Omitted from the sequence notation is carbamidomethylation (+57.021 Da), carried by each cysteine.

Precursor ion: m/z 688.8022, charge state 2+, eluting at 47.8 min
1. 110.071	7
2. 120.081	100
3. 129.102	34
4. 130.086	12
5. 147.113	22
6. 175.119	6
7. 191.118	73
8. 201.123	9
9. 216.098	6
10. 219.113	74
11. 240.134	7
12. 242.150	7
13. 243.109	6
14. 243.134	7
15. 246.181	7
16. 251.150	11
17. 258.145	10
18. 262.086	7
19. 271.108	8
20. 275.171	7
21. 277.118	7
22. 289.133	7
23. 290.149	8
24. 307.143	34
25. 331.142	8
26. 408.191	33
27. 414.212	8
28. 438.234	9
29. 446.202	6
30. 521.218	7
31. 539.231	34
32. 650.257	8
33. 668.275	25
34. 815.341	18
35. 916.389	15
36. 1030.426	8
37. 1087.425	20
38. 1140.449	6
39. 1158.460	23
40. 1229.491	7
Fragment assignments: 120.081 -> imm(F), 129.102 -> y1-H2O, 130.086 -> y1-NH3, 147.113 -> y1, 191.118 -> a2, 216.098 -> internal-NT, 219.113 -> b2, 243.109 -> internal-AGN, 262.086 -> internal-TC, 277.118 -> internal-FE, 289.133 -> y2-H2O, 290.149 -> b3, 307.143 -> y2, 408.191 -> y3, 521.218 -> y4-H2O, 539.231 -> y4, 650.257 -> y5-H2O, 668.275 -> y5, 815.341 -> y6, 916.389 -> y7, 1030.426 -> y8
Possible peptides:
1. FAAGNTFEMTCK 0.99
PTMs: only the fixed ones | Calculated mass: 1375.5901 Da | Error: -0.2 ppm | Matched intensity: 76% | Protein match: Prostaglandin F2 receptor negative regulator (PTGFRN, Q9P2B2) | Order taken from the database: F1-A2

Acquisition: The biological source of the sample is Homo sapiens. Sample details: clinical group: histologically normal; time: adult; material: ovary; extract: basic reversed-phase peptide fractionation; method: basic reversed-phase fractionation, LTQ Orbitrap Elite; fraction: 12. Fragmentation was done with HCD.